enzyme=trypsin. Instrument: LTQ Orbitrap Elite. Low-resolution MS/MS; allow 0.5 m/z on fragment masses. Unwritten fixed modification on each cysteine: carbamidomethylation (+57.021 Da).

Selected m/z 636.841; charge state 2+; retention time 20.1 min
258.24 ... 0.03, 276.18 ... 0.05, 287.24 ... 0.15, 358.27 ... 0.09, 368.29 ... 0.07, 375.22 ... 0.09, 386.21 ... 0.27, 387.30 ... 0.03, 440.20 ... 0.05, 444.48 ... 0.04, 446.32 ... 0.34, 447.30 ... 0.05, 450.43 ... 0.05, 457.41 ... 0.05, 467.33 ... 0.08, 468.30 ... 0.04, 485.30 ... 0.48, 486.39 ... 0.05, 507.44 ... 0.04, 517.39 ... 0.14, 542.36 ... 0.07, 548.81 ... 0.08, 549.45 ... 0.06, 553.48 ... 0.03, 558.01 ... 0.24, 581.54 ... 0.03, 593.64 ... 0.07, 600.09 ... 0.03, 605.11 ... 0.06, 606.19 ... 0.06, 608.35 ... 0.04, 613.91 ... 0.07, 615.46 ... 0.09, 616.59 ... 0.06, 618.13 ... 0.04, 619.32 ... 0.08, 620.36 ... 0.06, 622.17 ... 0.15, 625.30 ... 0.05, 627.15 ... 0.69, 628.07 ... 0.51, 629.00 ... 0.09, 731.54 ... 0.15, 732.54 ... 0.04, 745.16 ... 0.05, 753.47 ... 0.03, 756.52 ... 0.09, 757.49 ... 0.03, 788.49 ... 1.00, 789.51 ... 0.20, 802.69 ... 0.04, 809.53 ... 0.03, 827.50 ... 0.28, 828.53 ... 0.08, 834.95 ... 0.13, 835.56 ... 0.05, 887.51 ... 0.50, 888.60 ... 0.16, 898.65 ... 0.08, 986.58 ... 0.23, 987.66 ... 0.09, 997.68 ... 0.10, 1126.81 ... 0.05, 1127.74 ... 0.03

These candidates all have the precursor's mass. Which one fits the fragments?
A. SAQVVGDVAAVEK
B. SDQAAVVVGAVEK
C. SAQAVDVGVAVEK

Answer: A
Count the b and y ions that match: 21 for A, 8 for B and 13 for C.

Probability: 0.99
Fragment ions: [(276.18, "y2"), (375.22, "y3"), (446.32, "y4"), (517.39, "y5"), (731.54, "y7"), (788.49, "y8"), (887.51, "y9"), (444.48, "y9^2"), (986.58, "y10"), (558.01, "y11^2"), (287.24, "b3"), (386.21, "b4"), (485.30, "b5"), (542.36, "b6"), (756.52, "b8"), (827.50, "b9"), (898.65, "b10"), (997.68, "b11"), (258.24, "y2-18"), (368.29, "b4-18"), (467.33, "b5-18"), (809.53, "b9-18"), (457.41, "a5"), (358.27, "a4 or y3-17"), (387.30, "b4 13C"), (447.30, "y4 13C"), (486.39, "b5 13C"), (732.54, "y7 13C"), (757.49, "b8 13C"), (789.51, "y8 13C"), (828.53, "b9 13C"), (888.60, "y9 13C"), (987.66, "y10 13C")]